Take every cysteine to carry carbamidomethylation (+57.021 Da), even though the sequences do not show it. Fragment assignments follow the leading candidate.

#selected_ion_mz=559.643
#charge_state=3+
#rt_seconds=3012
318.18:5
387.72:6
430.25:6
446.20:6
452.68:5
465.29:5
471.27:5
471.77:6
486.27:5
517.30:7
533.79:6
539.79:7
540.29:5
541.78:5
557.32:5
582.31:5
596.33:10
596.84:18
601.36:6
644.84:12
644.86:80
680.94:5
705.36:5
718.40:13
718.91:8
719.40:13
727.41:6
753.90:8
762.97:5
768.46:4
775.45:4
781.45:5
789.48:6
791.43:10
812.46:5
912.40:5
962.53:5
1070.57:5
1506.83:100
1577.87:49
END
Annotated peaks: 539.79 [y9 2+]; 596.33 [y10 2+]; 644.86 [y11 2+]; 718.40 [y12 2+]; 1506.83 [y13]; 753.90 [y13 2+]; 1577.87 [y14]; 486.27 [b5]
Possible identities:
* VAAFPIGIDSDRFIR [90%]
Formula: C77H121N21O21 | Explained intensity: 57% | Backbone bonds with an ion: 6 of 14 | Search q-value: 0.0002

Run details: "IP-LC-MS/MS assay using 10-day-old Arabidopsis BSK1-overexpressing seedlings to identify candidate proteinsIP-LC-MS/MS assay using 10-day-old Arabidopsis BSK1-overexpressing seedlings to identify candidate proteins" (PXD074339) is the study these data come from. The analysed material came from Arabidopsis thaliana. The sample: material: seedlings; time: 10 days; extract: anti-GFP immunoprecipitation. The digestion used trypsin. Spectra were acquired by CID fragmentation; the instrument was timsTOF Pro.